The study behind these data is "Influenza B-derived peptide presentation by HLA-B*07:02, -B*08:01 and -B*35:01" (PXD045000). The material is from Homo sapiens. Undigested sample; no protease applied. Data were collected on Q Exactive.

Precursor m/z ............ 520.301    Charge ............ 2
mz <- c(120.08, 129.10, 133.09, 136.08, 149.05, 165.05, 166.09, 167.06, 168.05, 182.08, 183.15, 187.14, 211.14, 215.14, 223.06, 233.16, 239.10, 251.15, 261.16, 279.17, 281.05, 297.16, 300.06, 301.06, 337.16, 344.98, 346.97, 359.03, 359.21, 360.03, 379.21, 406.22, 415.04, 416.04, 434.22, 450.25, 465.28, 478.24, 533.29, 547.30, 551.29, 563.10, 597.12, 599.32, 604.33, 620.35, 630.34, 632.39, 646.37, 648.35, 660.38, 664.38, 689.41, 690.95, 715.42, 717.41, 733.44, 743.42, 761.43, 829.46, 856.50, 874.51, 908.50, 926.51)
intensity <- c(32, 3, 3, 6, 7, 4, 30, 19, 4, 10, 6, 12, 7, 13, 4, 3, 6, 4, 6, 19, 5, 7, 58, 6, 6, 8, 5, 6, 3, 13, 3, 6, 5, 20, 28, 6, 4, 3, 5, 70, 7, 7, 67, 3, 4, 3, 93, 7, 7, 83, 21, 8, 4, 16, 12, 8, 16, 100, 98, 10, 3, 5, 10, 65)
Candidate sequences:
#1 IPAQHITLF (0.98)
PTMs: none; Chemical formula: C50H78N12O12; Monoisotopic mass: 1038.5862 Da; Matched intensity: 58%; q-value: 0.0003; Observed mass: 1038.587 Da; Residues the ladder does not order: A3-H5
Peak labels:
120.08  imm. F
166.09  y1
183.15  a2
187.14  internal IT-CO
211.14  b2
215.14  internal IT
251.15  internal HI
261.16  y2-H2O
279.17  y2
297.16  internal PAQ
337.16  internal AQH
379.21  internal QHI
434.22  internal PAQH
450.25  internal AQHI
465.28  internal HITL
547.30  b5
632.39  a6
648.35  internal PAQHIT
660.38  b6
743.42  b7-H2O
761.43  b7
829.46  y7
856.50  b8-H2O
874.51  b8
908.50  y8-H2O
926.51  y8